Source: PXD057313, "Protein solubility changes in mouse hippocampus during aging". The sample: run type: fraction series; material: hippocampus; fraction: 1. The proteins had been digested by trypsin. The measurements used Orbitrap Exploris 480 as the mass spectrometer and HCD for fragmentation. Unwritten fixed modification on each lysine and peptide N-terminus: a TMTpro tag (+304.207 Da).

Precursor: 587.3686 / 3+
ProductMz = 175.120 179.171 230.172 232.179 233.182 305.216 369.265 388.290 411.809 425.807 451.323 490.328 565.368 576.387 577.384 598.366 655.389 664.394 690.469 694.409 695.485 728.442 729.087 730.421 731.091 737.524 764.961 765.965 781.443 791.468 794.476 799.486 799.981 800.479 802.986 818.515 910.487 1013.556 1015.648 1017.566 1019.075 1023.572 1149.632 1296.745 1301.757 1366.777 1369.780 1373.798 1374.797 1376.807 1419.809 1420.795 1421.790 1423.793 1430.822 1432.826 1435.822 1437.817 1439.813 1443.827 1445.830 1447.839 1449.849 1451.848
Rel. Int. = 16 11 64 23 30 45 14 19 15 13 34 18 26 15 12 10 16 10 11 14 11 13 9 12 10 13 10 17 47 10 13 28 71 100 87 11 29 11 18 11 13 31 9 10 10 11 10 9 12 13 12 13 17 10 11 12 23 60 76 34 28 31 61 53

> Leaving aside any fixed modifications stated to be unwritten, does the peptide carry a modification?
Nope.

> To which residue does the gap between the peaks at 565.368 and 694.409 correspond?
A residue mass of 129.043, that of glutamate (E), matches the observed gap of 129.041.

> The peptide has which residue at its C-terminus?
K, lysine.

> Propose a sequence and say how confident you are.
KIESENK
Est. probability: 0.99

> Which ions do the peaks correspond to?
y1: 451.323
y2: 565.368
y3: 694.409
y4: 781.443
y5: 910.487
y6: 1023.572
b1: 737.524
b1 2+: 369.265
b2 2+: 425.807
b3 2+: 490.328
b5 2+: 598.366
b6 2+: 655.389
tag ion: 305.216

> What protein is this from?
Adenomatous polyposis coli protein (Apc, Q61315), residues 2180 to 2186.

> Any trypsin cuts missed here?
It contains 1, located after K1.

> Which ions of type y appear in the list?
y1, y2, y3, y4, y5 and y6.